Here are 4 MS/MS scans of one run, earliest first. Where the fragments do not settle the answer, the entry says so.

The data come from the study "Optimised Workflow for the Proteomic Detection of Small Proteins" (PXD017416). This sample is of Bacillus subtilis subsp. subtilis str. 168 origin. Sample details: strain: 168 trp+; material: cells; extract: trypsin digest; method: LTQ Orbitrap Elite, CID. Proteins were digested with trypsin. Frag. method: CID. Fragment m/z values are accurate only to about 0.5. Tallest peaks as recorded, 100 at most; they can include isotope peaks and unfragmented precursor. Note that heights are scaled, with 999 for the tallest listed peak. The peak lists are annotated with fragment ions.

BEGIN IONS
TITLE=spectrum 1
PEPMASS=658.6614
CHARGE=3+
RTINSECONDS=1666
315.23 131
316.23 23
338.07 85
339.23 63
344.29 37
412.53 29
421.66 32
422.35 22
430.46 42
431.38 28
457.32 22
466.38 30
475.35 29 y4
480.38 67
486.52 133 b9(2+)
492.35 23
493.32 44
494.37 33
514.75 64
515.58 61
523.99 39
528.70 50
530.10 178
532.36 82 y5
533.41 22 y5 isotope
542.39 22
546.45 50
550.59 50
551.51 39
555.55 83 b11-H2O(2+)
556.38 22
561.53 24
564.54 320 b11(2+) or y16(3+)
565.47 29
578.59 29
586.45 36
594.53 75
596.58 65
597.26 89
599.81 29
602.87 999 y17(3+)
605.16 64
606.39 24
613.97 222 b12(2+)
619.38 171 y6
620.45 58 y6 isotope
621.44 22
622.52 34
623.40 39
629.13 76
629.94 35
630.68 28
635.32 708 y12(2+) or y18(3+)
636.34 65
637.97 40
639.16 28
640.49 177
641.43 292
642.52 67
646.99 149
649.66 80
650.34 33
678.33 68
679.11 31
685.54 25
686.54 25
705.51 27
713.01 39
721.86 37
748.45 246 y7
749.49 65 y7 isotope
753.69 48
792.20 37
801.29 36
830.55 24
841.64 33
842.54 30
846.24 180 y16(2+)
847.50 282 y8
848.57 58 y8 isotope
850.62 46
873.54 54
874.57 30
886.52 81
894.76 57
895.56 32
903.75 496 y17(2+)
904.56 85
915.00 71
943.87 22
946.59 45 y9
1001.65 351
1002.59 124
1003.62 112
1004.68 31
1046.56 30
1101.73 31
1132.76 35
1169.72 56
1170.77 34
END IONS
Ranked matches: {"APN(+0.98)GQHVHEGVVESGTVQK": "likely, 75%", "APNGQ(+0.98)HVHEGVVESGTVQK": "long shot, 10%", "another sequence or form": "long shot, 15%"}

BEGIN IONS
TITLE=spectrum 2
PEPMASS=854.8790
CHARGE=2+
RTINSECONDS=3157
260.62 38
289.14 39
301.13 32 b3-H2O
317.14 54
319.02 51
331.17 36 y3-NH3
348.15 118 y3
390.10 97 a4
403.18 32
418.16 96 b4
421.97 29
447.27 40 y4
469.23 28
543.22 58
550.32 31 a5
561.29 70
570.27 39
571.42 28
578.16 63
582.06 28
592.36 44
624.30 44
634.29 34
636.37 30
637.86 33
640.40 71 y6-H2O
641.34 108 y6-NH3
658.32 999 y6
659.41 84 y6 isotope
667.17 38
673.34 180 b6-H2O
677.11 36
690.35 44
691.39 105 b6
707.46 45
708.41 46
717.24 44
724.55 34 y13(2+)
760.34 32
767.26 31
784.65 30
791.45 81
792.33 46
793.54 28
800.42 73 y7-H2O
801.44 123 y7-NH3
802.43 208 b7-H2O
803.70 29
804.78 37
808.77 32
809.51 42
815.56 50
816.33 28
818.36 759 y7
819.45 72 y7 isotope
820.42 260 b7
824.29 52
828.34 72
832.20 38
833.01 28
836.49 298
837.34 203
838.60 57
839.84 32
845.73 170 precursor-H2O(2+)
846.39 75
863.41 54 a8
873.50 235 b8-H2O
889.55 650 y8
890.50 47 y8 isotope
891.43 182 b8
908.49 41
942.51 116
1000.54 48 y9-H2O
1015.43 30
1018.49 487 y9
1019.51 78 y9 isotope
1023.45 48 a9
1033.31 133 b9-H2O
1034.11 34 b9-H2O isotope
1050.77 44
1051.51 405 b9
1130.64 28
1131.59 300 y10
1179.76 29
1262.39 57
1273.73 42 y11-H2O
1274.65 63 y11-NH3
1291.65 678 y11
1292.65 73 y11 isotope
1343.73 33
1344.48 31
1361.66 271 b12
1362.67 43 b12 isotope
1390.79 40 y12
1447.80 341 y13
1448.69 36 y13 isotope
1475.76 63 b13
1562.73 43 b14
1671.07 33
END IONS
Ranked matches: {"TC(+57.02)GVC(+57.02)LEAC(+57.02)PNVNSK": "near certain, 99%"}

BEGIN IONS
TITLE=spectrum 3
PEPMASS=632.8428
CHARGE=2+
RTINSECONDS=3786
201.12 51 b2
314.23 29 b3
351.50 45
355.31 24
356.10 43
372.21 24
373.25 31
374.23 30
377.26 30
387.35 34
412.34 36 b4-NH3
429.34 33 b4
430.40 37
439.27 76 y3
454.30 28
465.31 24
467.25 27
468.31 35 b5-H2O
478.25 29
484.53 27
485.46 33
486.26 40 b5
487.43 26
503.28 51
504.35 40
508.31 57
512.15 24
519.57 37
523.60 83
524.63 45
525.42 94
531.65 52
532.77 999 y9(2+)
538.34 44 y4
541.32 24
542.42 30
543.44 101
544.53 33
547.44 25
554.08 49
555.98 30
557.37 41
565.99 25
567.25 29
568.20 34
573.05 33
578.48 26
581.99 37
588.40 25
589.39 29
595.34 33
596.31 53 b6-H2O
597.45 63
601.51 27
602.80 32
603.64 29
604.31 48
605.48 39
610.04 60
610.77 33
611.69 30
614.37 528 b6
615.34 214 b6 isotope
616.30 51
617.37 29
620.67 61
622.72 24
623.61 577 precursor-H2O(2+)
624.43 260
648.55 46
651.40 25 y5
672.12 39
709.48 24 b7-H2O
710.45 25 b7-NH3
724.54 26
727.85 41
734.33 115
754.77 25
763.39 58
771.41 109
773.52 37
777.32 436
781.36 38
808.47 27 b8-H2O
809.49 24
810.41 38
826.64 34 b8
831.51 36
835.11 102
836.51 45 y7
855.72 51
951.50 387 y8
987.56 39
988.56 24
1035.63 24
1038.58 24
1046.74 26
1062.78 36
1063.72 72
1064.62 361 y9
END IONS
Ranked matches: {"TVIN(+0.98)GQIVYEK": "near certain, 99%"}

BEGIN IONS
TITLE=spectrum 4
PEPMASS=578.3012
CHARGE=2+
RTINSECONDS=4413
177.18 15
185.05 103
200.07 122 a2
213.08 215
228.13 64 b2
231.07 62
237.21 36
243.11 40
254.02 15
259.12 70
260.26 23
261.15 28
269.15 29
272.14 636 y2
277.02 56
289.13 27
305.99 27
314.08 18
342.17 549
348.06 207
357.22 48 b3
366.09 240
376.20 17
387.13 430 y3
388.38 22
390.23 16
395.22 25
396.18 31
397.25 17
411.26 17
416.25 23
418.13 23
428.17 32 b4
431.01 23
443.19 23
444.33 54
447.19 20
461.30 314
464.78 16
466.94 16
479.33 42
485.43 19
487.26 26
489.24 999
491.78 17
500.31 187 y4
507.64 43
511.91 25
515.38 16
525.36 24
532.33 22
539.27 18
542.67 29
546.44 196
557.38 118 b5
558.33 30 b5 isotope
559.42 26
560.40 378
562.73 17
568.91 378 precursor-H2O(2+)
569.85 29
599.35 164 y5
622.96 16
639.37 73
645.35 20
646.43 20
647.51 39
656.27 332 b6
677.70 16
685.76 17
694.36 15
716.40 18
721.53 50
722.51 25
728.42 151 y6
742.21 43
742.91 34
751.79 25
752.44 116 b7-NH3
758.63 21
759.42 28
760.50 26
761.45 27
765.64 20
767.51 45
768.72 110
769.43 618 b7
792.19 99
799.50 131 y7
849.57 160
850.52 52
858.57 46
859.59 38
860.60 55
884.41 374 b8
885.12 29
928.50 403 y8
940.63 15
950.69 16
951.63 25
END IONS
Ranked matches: {"(+57.02)-GIEAEVLDPR": "toss-up, 50%", "another sequence or form": "toss-up, 50%"}